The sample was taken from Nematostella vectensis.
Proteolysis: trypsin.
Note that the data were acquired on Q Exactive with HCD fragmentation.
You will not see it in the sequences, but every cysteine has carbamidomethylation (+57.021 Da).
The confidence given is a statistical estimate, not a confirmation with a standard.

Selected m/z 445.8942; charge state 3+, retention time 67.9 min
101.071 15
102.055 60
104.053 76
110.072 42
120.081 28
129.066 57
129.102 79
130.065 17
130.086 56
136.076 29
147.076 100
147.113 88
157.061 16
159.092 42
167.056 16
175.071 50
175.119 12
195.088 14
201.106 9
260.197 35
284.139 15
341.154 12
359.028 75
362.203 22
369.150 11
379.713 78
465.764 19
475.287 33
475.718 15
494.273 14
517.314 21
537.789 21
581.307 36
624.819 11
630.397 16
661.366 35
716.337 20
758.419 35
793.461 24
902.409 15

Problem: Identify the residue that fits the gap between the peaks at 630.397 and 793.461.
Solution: A difference of 163.064 is observed; it matches tyrosine (Y), residue mass 163.063.

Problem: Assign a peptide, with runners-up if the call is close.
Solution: SSSSGHYLAWIK (confidence 99%)

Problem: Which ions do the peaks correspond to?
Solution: 110.072 is imm H | 129.102 is y1-H2O+ | 130.086 is y1-NH3+ | 136.076 is imm Y | 147.076 is a2+ | 147.113 is y1+ | 157.061 is b2-H2O+ | 159.092 is imm W | 175.071 is b2+ | 195.088 is internal-GH | 260.197 is y2+ | 369.150 is internal-SSGH | 465.764 is y7++ | 494.273 is y8++ | 517.314 is y4+ | 537.789 is y9++ | 581.307 is y10++ | 624.819 is y11++ | 630.397 is y5+ | 793.461 is y6+

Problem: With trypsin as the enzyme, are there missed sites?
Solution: None were missed.

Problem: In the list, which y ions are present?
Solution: y1, y2, y4, y5, y6, y7, y8, y9, y10 and y11.

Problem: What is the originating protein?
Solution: Ubiquitin carboxyl-terminal hydrolase (NEMVEDRAFT_v1g189407, A7SFZ8), residues 421 to 432.

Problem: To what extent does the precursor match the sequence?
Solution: Expected m/z 445.8946; deviation -0.8 ppm.